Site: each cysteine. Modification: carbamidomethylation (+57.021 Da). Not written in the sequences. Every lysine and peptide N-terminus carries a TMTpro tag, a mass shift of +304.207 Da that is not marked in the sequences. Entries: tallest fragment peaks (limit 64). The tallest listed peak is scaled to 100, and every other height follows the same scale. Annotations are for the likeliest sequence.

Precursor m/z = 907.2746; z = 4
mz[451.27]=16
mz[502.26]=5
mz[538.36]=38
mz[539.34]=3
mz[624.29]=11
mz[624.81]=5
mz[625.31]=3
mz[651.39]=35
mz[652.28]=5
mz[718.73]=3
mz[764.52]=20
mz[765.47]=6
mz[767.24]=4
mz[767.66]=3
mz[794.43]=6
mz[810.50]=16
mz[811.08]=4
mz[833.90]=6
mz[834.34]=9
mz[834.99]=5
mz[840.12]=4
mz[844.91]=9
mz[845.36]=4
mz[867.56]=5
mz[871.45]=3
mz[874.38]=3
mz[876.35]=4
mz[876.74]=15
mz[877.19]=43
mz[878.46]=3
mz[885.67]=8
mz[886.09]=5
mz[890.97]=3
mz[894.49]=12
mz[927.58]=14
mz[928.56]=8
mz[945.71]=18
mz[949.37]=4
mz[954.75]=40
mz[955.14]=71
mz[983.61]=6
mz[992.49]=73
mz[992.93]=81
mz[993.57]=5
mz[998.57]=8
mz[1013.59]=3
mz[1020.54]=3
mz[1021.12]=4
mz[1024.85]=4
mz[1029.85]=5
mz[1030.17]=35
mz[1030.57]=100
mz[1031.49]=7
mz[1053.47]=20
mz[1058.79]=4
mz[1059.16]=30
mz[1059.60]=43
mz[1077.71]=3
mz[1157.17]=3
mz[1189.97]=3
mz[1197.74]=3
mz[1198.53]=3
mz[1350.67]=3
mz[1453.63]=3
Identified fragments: 451.27 is y1 +K | 538.36 is y2 +S | 651.39 is y3 +L | 764.52 is y4 +I | 927.58 is y5 +Y | 998.57 is y6 +A | 1197.74 is y8 +AQ | 624.29 is b6++ | 844.91 is b11++ | 810.50 is b17+++ | 834.34 is b18+++ +A | 877.19 is b19+++ +Q | 955.14 is b21+++ +AY | 992.93 is b22+++ +I | 1030.57 is b23+++ +L | 1059.60 is b24+++ +S | 539.34 is y2 isotope | 652.28 is y3 isotope | 765.47 is y4 isotope | 928.56 is y5 isotope
Peptide call: GQVIIKPGSVTPHTEFEAQAYILSK
Confidence: high
Also possible: none
Chemical formula: C148[13C]21H272N34[15N]6O46 | Cleavages seen: 10 of 24 | Protein match: Elongation factor Tu (tuf, A0A291QDM5) | Residues: 293-317

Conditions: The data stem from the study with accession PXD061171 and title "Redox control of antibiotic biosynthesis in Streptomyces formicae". organism=Streptomyces formicae. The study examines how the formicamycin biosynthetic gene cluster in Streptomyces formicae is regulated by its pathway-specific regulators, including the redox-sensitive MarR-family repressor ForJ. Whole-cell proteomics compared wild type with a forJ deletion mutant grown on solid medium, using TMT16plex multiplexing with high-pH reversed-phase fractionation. The sample: material: whole-cell biomass; medium: SFM agar; time: 5 days growth. The peptides come from proteins digested with trypsin. Spectra were acquired by CID fragmentation; the instrument was Orbitrap Eclipse. MS2 resolution: low (0.5 m/z tolerance).